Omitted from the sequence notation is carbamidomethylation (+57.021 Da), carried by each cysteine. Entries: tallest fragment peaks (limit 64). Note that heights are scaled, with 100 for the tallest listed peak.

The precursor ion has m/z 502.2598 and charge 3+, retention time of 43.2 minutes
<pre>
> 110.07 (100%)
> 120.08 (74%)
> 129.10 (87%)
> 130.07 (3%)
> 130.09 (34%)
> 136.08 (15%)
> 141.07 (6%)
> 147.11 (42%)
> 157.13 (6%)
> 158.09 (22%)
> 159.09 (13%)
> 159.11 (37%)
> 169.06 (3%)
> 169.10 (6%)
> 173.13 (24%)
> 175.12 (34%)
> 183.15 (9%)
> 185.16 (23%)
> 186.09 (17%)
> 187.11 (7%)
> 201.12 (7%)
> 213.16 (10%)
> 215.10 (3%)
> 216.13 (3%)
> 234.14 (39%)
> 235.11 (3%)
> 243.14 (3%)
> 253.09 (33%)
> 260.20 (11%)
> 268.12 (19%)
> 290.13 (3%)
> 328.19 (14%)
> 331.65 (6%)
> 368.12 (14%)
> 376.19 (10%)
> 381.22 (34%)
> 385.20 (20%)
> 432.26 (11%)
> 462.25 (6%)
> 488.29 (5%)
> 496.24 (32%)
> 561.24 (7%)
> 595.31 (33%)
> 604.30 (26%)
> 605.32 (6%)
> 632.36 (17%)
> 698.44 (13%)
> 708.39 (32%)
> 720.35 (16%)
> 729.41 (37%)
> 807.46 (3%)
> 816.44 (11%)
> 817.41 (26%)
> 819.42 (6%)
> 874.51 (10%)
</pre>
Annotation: y1+ +K 147.11, y2+ +S 234.14, y3+ +F 381.22, y4+ +D 496.24, y5+ +V 595.31, y6+ +I 708.39, y7+ +V 807.46, b2+ +HD 253.09, b3+ +D 368.12, y1-H2O+ 129.10, y1-NH3+ 130.09, y2-H2O+ 216.13, b5-H2O++ 290.13, internal TV-CO 173.13, internal VI-CO 185.16, internal VD-CO 187.11, internal TV 201.12, internal VI 213.16, internal VD 215.10, internal FS 235.11, internal IVD 328.19, H immonium 110.07, F immonium 120.08
Proposed sequence: HDDKTTVIVDFSK (confident)
PTMs: none; Elemental formula: C66H105N17O23; Calculated mass: 1503.7569 Da; Precursor error: +0.4 ppm; Explained intensity: 60%; Cleavages seen: 9 of 12; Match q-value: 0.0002; Precursor neutral mass: 1503.758 Da

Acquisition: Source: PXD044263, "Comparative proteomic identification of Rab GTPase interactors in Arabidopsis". The specimen is from Arabidopsis thaliana. The sample: strain: Col-0; material: roots; treatment: naphthyl acetic acid; dose: 5 µM; time: 3 days after treatment (17 days growth); medium: 0.3x Murashige and Skoog, 1% sucrose, liquid; extract: anti-GFP co-immunoprecipitation of crosslinked microsomes. Proteins were digested with trypsin. Which instrument? Q Exactive.